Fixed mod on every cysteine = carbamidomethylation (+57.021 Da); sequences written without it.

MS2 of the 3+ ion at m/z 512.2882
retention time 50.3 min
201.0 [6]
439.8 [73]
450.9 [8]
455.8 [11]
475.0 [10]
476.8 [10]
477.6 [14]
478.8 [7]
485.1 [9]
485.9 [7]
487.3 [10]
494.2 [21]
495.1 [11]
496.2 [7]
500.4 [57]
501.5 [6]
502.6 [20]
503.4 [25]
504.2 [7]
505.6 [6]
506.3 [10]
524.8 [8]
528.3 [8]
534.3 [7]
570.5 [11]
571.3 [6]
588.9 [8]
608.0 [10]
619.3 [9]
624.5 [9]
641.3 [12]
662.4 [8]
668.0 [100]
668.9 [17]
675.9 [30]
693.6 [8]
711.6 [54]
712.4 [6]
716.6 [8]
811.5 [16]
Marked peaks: 524.8 y8 2+; 588.9 y9 2+ +Q; 668.0 y11 2+ +SA; 711.6 y12 2+ +S; 201.0 b2 +IS; 487.3 b5 +SAQ; 439.8 y11-H2O 3+; 624.5 y10 2+ or b11 2+; 506.3 p-H2O 3+
Peptide matches: {"ISSAQVLQHPWLR": 0.99}
Modified residues: none
Elemental formula: C70H111N21O18
Calculated mass: 1533.8416 Da
Explained intensity: 42%
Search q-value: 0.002
Order taken from the database: S3-A4, V6-R13

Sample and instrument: The enzyme used for digestion was trypsin. Fragmentation | CID. Fragment m/z values are accurate only to about 0.5.